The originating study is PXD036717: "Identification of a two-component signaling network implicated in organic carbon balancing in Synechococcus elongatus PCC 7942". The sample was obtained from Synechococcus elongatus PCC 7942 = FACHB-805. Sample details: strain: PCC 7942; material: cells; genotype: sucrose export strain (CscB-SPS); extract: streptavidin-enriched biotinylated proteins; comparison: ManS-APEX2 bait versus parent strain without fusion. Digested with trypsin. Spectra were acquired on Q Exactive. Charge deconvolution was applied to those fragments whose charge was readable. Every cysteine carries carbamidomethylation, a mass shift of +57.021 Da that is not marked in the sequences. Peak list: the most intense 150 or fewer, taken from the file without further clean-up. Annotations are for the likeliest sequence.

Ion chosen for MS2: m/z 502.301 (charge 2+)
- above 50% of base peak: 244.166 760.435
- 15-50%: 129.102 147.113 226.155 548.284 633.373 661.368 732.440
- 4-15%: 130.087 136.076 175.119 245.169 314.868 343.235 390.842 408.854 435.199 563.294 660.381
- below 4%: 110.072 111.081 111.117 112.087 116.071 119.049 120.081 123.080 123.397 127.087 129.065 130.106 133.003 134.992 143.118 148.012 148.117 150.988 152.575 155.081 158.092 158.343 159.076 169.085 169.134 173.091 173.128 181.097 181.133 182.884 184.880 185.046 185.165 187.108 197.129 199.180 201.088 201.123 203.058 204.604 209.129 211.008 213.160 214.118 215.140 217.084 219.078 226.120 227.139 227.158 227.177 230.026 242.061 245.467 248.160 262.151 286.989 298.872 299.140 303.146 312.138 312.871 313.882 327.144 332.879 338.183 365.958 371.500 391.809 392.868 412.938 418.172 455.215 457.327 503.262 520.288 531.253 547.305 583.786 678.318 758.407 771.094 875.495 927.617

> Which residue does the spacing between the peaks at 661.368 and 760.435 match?
Difference 99.067, in line with valine (V) (residue mass 99.068).

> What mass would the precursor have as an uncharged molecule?
Multiplying (m/z − 1.00728) by 2 gives a neutral mass of 1002.587 Da.

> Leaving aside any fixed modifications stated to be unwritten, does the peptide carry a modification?
Nope.

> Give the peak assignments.
147.11 [y1] | 244.17 [y2] | 343.24 [y3] | 435.20 [b3] | 548.28 [b4] | 661.37 [b5] | 760.44 [b6] | 129.10 [y1-H2O] | 130.09 [y1-NH3] | 226.16 [y2-H2O] | 227.14 [y2-NH3] | 303.15 [b2-NH3] | 418.17 [b3-NH3] | 531.25 [b4-NH3] | 520.29 [a4] | 633.37 [a5] | 732.44 [a6] | 169.13 [internal-VP-CO] | 185.17 [internal-IV-CO] | 197.13 [internal-VP] | 199.18 [internal-II-CO] | 213.16 [internal-IV] | 227.18 [internal-II] | 112.09 [imm R-NH3] | 136.08 [imm Y] | 130.11 [y1-H2O M+1] | 148.12 [y1 M+1] | 227.16 [y2-H2O M+1] | 245.17 [y2 M+1]

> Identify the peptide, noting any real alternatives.
YRDIIVPK
Posterior probability: 99%
Lower-ranked matches: -

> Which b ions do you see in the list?
b3, b4, b5 and b6.

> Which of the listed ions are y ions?
y1, y2 and y3.